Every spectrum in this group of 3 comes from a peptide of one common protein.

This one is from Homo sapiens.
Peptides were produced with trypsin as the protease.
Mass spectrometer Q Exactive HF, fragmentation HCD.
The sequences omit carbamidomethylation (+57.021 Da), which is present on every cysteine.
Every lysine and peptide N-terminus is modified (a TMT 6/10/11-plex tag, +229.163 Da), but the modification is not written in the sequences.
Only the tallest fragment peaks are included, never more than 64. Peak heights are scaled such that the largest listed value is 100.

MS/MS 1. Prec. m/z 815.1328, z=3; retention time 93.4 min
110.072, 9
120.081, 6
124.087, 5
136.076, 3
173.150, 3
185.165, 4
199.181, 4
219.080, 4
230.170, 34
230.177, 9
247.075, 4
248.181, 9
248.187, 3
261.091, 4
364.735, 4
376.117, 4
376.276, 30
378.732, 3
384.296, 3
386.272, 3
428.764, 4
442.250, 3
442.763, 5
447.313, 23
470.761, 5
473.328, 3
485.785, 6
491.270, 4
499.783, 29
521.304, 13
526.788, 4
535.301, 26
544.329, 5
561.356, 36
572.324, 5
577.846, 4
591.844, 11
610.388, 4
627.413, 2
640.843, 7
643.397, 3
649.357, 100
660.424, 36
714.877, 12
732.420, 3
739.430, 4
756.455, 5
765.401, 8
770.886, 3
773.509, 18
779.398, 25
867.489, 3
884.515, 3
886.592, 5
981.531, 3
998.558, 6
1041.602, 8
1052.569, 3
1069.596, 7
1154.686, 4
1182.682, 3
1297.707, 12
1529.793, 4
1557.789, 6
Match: RLQEQNAIDMEIIVNAK
ID confidence: 0.99
Interpreted peaks: 219.080 int DM-CO, 230.170 cleaved tag, 247.075 int DM, 261.091 int ME, 376.117 int DME, 376.276 y1, 378.732 b4(2+), 386.272 b1, 442.763 b5(2+), 447.313 y2, 491.270 b6-NH3(2+), 499.783 b6(2+), 526.788 b7-NH3(2+), 535.301 b7(2+), 544.329 y3-NH3, 561.356 y3, 591.844 b8(2+), 610.388 b3-NH3, 627.413 b3, 640.843 b9-NH3(2+), 643.397 y4-NH3, 649.357 b9(2+), 660.424 y4, 714.877 b10(2+), 739.430 b4-NH3, 756.455 b4, 770.886 b11-NH3(2+), 773.509 y5, 779.398 b11(2+), 867.489 b5-NH3, 884.515 b5, 886.592 y6, 981.531 b6-NH3, 998.558 b6, 1041.602 a7, 1052.569 b7-NH3, 1069.596 b7, 1154.686 a8, 1182.682 b8, 1297.707 b9, 1529.793 a11, 1557.789 b11

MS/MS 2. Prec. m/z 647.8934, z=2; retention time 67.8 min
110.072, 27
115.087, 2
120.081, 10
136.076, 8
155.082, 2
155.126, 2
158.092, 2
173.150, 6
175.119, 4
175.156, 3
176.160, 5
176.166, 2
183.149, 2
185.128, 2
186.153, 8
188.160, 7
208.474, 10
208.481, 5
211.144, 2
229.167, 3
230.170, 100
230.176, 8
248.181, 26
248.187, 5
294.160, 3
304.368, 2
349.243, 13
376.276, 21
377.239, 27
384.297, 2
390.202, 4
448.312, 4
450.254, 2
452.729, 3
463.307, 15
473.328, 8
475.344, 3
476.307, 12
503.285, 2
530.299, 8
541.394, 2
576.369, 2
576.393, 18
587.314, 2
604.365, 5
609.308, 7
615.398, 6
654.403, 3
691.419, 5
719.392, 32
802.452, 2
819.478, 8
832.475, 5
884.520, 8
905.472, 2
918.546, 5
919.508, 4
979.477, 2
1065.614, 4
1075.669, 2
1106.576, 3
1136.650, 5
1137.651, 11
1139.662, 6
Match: FVQDLSK
ID confidence: 0.99
Interpreted peaks: 120.081 immonium F, 230.170 cleaved tag, 349.243 a1, 376.276 y1, 377.239 b1, 448.312 a2, 463.307 y2, 476.307 b2, 576.369 a3, 576.393 y3, 604.365 b3, 691.419 y4, 719.392 b4, 802.452 y5-NH3, 819.478 y5, 832.475 b5, 918.546 y6, 919.508 b6

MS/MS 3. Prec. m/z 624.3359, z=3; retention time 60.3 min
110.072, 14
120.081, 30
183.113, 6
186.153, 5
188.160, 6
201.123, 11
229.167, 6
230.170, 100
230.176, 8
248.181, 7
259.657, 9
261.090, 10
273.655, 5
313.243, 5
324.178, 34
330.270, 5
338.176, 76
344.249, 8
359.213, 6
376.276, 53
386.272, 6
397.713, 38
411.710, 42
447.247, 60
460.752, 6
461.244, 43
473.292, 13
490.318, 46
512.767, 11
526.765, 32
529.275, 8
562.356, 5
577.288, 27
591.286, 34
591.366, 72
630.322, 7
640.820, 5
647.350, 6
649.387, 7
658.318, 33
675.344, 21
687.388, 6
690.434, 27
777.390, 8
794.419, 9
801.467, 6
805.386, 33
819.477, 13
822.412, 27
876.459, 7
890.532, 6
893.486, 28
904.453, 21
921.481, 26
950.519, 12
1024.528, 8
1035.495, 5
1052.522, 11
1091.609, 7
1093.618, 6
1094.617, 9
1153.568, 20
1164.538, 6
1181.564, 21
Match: RCEFVMEVTNK
ID confidence: 0.99
Interpreted peaks: 120.081 immonium F, 183.113 int VT-H2O, 201.123 int VT, 230.170 cleaved tag, 261.090 int ME, 273.655 b2(2+), 338.176 b3(2+), 376.276 y1, 386.272 b1, 411.710 b4(2+), 461.244 b5(2+), 473.292 y2-NH3, 490.318 y2, 526.765 b6(2+), 529.275 b2-NH3, 591.286 b7(2+), 591.366 y3, 640.820 b8(2+), 647.350 a3, 658.318 b3-NH3, 675.344 b3, 690.434 y4, 794.419 a4, 801.467 y5-H2O, 805.386 b4-NH3, 819.477 y5, 822.412 b4, 893.486 a5, 904.453 b5-NH3, 921.481 b5, 950.519 y6, 1024.528 a6, 1035.495 b6-NH3, 1052.522 b6, 1153.568 a7, 1164.538 b7-NH3, 1181.564 b7

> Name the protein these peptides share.
UTP--glucose-1-phosphate uridylyltransferase (UGP2, Q16851).

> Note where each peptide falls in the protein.
FVQDLSK (4-10), RCEFVMEVTNK (275-285), RLQEQNAIDMEIIVNAK (341-357).

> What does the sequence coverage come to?
35 of the 508 residues, or 7%.